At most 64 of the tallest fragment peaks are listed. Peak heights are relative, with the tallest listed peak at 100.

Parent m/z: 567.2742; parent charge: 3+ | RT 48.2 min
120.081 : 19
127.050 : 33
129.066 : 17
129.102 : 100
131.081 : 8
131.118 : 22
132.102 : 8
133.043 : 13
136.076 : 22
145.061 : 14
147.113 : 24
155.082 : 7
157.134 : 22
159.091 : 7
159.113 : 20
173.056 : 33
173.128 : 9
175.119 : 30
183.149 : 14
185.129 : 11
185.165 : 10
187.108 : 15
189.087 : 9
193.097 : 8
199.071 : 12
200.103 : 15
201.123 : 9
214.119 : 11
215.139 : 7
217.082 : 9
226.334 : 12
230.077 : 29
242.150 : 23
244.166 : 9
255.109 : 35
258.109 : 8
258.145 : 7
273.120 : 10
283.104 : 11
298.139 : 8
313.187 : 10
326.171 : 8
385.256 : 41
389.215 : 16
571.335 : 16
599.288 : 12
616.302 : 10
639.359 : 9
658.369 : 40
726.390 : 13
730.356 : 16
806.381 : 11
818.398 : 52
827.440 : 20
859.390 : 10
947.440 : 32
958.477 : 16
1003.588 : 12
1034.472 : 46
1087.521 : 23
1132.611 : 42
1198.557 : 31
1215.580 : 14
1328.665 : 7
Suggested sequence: GDGAALQEMTSHINQK
Probability correct: 99%
Elemental formula: C69H114N22O26S; Calculated monoisotopic mass: 1698.7995 Da; Precursor error: +0.7 ppm
Fragment ions: 129.102 is y1-H2O | 173.056 is b2 | 1198.557 is y10-NH3 | 230.077 is b3 | 147.113 is y1 | 1087.521 is y9 | 827.440 is y7 | 958.477 is y8 | 389.215 is y3 | 200.103 is int. GAA | 1215.580 is y10 | 145.061 is a2 | 726.390 is y6 | 599.288 is y10-H2O^2 | 283.104 is b4-H2O | 313.187 is int. ALQ | 639.359 is y5 | 1328.665 is y11 | 258.145 is y2-NH3

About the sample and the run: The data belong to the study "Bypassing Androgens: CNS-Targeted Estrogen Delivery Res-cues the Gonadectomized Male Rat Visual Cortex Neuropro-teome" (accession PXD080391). This sample is of Rattus norvegicus origin. Conditions of this sample: strain: Brown Norway; material: visual cortex; treatment: orchiectomy. The peptides come from proteins digested with trypsin. Data acquired on Orbitrap Exploris 480.